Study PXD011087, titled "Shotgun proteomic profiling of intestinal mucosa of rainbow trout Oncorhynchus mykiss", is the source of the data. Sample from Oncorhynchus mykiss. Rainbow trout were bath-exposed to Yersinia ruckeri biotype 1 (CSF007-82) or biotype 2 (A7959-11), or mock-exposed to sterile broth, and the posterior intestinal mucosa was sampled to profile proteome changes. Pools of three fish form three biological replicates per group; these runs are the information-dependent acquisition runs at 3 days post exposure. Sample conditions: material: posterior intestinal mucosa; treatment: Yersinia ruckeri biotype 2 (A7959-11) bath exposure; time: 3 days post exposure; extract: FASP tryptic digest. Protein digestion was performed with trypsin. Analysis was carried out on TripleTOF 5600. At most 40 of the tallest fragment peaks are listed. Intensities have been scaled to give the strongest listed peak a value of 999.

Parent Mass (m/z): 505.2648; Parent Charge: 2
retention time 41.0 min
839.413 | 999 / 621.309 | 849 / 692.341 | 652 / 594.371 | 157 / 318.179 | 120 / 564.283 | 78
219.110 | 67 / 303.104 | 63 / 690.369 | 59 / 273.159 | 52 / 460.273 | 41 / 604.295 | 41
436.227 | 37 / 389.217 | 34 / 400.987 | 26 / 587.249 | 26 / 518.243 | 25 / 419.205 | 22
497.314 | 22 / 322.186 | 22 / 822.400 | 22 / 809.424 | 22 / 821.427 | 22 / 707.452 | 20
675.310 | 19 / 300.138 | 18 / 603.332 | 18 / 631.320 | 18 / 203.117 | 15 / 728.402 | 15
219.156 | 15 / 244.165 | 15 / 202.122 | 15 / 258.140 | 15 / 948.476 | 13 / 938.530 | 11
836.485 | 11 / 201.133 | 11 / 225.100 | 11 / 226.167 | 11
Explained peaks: y2 +FR = 322.186, y3 +N = 436.227, y4 +Q = 564.283, y5 +G = 621.309, y6 +A = 692.341, y7 +F = 839.413, b3 +AVF = 318.179, b4 +A = 389.217, y3-NH3 = 419.205, y6-NH3 = 675.310, int(FA) = 219.110
Match: AVFAGQNFR
P(correct): 99%
Chemical formula: C46H68N14O12 | Calculated monoisotopic mass: 1008.5141 Da | Intensity explained: 78% | Backbone bonds with an ion: 6 of 8 | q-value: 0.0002 | Protein: phosphopyruvate hydratase (LOC110491163, A0A8C7TZ94) | Residues: 421-429 | Measured neutral mass: 1008.515 Da | Order taken from the database: A1-V2, F8-R9